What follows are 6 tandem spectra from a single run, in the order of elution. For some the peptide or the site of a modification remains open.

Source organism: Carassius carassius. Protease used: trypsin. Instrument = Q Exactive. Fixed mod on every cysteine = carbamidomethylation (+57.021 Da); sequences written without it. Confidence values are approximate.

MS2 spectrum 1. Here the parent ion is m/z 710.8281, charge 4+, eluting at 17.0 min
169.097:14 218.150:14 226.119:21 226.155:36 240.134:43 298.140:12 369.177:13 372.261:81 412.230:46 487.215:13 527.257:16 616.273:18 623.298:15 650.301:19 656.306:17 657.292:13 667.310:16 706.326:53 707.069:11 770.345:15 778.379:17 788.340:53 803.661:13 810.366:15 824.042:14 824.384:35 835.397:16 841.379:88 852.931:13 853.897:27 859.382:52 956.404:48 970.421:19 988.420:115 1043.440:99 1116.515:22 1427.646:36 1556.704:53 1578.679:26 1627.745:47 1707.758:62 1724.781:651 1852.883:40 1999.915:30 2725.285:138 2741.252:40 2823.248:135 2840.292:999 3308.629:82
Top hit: no peptide assigned

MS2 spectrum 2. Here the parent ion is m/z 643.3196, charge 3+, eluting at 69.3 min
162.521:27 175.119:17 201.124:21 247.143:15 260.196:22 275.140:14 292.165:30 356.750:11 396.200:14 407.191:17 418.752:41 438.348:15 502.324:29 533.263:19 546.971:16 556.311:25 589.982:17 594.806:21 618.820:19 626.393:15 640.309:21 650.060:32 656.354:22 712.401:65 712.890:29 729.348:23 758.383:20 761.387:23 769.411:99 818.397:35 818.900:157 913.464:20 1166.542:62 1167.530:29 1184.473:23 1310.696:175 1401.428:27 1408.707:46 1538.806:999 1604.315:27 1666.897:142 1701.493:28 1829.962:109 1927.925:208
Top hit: unknown

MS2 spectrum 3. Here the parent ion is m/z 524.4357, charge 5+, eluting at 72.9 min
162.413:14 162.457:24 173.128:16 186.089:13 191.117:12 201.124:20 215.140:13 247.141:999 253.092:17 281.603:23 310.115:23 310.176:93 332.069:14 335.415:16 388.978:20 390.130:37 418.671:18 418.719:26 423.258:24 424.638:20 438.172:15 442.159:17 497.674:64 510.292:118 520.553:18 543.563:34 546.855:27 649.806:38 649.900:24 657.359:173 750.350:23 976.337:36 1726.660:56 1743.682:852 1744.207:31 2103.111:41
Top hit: unassigned

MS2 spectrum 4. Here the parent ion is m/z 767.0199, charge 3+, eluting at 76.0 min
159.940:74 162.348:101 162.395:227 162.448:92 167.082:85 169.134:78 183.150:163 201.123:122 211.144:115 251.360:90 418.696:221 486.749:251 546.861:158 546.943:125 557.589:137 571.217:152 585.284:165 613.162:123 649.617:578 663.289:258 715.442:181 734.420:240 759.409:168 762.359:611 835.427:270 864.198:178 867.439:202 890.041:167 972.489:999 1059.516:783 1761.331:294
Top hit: no confident match

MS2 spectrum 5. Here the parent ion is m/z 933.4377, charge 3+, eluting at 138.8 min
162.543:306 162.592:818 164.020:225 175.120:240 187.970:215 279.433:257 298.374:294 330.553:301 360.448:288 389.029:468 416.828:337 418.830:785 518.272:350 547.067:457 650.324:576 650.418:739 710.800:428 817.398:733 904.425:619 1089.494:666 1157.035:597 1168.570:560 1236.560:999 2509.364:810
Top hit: no reliable match

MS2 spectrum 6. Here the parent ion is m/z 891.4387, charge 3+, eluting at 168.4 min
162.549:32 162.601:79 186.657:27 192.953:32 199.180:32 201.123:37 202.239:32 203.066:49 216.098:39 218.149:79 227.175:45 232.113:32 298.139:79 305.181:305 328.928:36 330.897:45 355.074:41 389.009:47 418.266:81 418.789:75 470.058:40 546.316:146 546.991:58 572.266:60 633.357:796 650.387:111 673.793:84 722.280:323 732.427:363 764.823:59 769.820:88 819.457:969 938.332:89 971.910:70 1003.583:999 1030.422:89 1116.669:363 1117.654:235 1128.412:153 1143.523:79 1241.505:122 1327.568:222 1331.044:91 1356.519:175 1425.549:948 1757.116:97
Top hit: no confident match